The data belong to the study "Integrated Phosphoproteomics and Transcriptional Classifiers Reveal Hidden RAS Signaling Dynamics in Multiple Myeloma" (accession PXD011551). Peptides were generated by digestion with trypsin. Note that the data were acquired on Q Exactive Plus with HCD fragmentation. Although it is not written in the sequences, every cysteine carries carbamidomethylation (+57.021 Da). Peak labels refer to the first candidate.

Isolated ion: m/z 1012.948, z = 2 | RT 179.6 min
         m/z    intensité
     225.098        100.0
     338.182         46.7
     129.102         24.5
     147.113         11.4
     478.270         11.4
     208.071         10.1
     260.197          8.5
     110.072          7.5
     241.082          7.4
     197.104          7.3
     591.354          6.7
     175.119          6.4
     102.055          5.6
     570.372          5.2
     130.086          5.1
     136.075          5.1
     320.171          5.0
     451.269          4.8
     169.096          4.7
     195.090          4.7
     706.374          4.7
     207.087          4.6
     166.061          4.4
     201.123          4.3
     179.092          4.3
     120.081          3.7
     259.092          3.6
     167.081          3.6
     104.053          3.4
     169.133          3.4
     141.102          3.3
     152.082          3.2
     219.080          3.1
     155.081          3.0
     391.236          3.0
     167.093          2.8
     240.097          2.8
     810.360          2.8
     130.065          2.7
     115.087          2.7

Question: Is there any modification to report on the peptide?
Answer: Yes, the peptide bears phosphorylation on S10.

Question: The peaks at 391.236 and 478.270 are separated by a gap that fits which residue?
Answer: For a gap of 87.034, the match is serine (S), with residue mass 87.032.

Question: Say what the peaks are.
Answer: E immonium at 102.055; M immonium at 104.053; H immonium at 110.072; y1-H2O at 129.102; y1-NH3 at 130.086; y1 at 147.113; a2 at 197.104; int(IS) at 201.123; b2-H2O at 207.087; int(SM) at 219.080; b2 at 225.098; y2 at 260.197; b3-H2O at 320.171; b3 at 338.182; y3 at 391.236; b4 at 451.269; y4 at 478.270; y5 at 591.354; y6 at 706.374; b7 at 810.360

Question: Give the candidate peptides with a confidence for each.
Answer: SHILEDDENS(ph)VDISMLK
Confidence: 0.99
Alternative assignments: none

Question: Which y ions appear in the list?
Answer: y1, y2, y3, y4, y5 and y6.

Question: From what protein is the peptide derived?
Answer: WD repeat and HMG-box DNA-binding protein 1 (WDHD1, O75717), residues 374 to 390.